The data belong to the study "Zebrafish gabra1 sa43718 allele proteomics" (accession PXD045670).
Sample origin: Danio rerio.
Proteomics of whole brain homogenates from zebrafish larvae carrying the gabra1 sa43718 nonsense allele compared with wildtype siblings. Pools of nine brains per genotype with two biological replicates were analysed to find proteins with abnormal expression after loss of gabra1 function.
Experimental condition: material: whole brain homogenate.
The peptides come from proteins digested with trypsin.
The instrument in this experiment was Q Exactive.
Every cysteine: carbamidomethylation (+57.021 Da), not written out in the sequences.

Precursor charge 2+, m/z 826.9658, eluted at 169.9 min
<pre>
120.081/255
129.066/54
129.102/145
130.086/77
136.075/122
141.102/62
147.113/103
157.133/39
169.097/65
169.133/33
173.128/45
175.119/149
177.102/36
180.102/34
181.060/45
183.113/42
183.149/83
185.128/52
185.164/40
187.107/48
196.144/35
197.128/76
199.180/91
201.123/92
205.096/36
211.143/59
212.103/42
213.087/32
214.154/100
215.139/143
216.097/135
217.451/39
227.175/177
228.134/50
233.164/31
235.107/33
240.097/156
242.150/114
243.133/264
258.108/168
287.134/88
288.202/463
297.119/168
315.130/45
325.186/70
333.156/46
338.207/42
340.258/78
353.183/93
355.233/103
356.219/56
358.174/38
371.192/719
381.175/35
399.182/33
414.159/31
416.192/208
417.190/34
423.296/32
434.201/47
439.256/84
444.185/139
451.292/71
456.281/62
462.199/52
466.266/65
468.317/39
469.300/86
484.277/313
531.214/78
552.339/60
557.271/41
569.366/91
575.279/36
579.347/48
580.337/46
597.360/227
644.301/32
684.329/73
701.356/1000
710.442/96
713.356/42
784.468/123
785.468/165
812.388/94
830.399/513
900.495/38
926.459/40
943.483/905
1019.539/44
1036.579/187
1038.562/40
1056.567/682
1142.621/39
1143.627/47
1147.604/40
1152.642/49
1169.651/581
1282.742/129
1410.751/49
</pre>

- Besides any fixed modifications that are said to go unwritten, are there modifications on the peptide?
  No modification to report.

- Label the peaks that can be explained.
  y1 175.119
internal IL-28 199.180
internal QI-28 214.154
a2 215.139
internal IL 227.175
internal EQ-18 240.097
internal QI 242.150
b2 243.133
internal EQ 258.108
y2 288.202
internal ILE-18 338.207
internal ILI 340.258
b3-18 353.183
internal QIL 355.233
internal ILE 356.219
b3 371.192
internal PSND 414.159
a4 456.281
b4-18 466.266
internal QILI 468.317
internal LILE 469.300
b4 484.277
a5 569.366
b5-18 579.347
b5-17 580.337
b5 597.360
y6-17 684.329
y6 701.356
b6 710.442
y7-18 812.388
y7 830.399
y8-17 926.459
y8 943.483
y9-18 1038.562
y9 1056.567
y10 1169.651
y11 1282.742

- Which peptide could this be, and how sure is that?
  LEQILILEPSNDLR [99%]

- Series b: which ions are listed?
  b2, b3, b4, b5 and b6.

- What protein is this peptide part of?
  Vesicle-associated membrane protein-associated protein A (vapa, A0AC36K3U2), residues 4 to 17.